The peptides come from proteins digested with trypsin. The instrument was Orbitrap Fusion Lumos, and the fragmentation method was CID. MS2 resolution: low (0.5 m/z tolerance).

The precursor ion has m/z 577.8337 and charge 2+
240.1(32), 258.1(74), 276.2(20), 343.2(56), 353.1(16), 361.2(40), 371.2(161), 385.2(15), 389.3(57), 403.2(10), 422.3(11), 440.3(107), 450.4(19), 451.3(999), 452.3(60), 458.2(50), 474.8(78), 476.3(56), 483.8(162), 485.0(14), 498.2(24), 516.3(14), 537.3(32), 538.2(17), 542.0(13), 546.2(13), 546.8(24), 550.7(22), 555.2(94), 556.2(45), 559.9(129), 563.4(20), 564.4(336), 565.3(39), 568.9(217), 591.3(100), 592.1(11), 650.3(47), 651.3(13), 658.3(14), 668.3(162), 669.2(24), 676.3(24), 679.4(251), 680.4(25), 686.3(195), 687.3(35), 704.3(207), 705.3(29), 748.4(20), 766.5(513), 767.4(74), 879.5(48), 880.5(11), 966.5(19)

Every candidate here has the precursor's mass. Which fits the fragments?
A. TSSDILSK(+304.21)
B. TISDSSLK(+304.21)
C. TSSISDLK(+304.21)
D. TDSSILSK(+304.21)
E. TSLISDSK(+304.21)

Option C, TSSISDLK(+304.21). Number of matched b and y ions: 9 for A, 5 for B, 13 for C, 4 for D and 6 for E.

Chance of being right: 0.99
Fragment assignments: b3-18 (258.1), b3 (276.2), a4 (361.2), b4-18 (371.2), b4 (389.3), y5(2+) (440.3), y1 (451.3), y1 isotope (452.3), b5-18 (458.2), b5 (476.3), y6(2+) (483.8), y2 (564.4), y2 isotope (565.3), prec-18(2+) (568.9), b6 (591.3), b6 isotope (592.1), a7 (676.3), y3 (679.4), y3 isotope (680.4), b7-18 (686.3), b7-18 isotope (687.3), b7 (704.3), b7 isotope (705.3), y4 (766.5), y4 isotope (767.4), y5 (879.5), y5 isotope (880.5)